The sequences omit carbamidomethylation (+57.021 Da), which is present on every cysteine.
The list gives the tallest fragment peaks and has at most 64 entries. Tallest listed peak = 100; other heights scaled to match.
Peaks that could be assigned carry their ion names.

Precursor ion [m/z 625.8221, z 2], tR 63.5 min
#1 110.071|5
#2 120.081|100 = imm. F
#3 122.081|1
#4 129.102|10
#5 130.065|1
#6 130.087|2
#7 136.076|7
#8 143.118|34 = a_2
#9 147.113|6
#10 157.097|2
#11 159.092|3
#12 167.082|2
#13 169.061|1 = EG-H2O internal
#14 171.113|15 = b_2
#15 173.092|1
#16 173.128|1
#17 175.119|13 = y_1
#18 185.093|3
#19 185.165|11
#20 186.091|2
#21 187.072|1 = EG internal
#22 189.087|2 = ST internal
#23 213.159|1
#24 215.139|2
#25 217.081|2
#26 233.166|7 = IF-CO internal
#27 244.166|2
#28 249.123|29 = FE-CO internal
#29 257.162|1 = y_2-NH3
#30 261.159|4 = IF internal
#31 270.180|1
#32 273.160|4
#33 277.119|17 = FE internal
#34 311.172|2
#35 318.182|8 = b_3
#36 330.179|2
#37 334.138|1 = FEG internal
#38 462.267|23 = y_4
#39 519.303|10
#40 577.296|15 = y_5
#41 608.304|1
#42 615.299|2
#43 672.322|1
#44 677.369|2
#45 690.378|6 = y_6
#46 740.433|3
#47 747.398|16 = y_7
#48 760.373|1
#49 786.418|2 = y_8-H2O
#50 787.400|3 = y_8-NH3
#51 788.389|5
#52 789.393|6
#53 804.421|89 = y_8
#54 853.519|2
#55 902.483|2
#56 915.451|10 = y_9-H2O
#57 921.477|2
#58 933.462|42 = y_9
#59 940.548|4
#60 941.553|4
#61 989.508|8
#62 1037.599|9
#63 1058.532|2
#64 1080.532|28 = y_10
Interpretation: GIFEGGLDSTVR
Certainty: firm
Other possibilities: -
Elemental formula: C54H87N15O19
Mass error: -0.5 ppm
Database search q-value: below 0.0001
Organism: Solanum lycopersicum
Order not shown by the fragments: G1-I2, S9-V11
Probable co-eluting peptide: VLPSIIHETLK (2+), giving y_1 147.11, b_2 213.16, y_6 740.43, y_7 853.52, y_8 940.55, y_9 1037.60

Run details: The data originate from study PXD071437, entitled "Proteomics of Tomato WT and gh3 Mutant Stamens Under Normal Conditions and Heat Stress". organism=Solanum lycopersicum. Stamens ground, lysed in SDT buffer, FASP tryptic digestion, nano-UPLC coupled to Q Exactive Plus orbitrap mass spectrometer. Sample details: strain: Micro-Tom; material: stamens from 10 mm floral buds. Proteins were cut into peptides with trypsin.